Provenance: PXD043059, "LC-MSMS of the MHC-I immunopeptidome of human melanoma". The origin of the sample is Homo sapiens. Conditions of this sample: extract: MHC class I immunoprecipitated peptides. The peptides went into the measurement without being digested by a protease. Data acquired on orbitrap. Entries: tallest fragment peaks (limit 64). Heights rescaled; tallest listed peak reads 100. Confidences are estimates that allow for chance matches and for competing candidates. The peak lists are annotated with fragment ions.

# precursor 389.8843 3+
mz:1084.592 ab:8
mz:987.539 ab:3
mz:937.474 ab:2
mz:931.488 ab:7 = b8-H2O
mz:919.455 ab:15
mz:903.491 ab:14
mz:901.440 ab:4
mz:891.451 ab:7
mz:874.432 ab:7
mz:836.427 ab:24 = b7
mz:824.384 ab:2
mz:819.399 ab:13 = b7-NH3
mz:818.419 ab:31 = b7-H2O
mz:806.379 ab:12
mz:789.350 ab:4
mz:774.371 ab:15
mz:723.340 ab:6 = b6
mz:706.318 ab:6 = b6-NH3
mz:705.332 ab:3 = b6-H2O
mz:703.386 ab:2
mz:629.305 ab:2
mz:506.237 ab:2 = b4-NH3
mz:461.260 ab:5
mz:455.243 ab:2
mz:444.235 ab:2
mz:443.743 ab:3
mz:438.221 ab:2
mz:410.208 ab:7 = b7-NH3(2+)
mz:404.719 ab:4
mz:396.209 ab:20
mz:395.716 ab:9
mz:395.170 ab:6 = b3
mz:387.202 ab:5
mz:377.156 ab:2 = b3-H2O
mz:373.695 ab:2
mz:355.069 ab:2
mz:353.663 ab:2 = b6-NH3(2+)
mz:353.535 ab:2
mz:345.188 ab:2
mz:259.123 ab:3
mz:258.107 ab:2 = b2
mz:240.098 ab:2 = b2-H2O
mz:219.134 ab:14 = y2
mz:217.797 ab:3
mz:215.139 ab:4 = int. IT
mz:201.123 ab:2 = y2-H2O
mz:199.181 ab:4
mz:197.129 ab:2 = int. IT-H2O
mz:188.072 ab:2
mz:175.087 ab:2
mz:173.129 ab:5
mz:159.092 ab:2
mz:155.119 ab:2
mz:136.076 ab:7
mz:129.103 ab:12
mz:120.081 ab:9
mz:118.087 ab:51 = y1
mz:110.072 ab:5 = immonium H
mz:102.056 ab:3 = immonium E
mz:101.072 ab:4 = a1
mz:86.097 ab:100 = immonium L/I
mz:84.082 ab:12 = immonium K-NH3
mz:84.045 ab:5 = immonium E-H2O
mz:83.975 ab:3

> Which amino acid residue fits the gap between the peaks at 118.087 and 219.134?
That is a gap of 101.047, so it matches threonine (T) (residue mass 101.048).

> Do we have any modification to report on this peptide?
No modifications to list.

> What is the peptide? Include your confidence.
1. QEHKAEIITV: secure, 99%

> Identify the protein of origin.
Vacuolar protein-sorting-associated protein 25 (VPS25, Q9BRG1), residues 158 to 167.